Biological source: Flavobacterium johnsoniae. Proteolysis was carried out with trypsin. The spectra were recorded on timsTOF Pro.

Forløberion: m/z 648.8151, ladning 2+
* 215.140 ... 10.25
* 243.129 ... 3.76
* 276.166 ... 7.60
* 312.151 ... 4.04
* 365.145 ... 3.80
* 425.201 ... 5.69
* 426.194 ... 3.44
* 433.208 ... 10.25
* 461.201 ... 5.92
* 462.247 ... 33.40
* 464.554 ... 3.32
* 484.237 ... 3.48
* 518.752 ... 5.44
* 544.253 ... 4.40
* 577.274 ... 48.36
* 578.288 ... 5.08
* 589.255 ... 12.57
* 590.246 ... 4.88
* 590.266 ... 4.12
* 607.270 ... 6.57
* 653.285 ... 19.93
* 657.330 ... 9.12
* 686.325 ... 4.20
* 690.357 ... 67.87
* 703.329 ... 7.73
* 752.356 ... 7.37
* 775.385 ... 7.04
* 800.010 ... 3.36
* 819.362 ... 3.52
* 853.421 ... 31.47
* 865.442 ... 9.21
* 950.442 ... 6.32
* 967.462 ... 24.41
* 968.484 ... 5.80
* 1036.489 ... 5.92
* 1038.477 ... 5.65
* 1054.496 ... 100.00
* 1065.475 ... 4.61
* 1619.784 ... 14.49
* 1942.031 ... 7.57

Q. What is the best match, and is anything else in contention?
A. EISNYIDWTR
Est. probability: 99%

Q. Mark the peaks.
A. 215.140 a2, 276.166 y2, 312.151 b3-H2O, 365.145 int. SNY, 426.194 b4-H2O, 462.247 y3, 484.237 y7++, 518.752 y8-H2O++, 577.274 y4, 589.255 b5-H2O, 590.246 b5-NH3, 607.270 b5, 690.357 y5, 703.329 b6-NH3, 853.421 y6, 950.442 y7-NH3, 967.462 y7, 1036.489 y8-H2O, 1054.496 y8

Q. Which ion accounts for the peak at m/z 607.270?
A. That's b5 at m/z 607.270, in other words the first 5 residues (EISNY), charge 1+.

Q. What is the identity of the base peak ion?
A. The annotation at m/z 1054.496 is y8, which stands for the last 8 residues (SNYIDWTR), charge 1+.

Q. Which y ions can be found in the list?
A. y2, y3, y4, y5, y6, y7 and y8.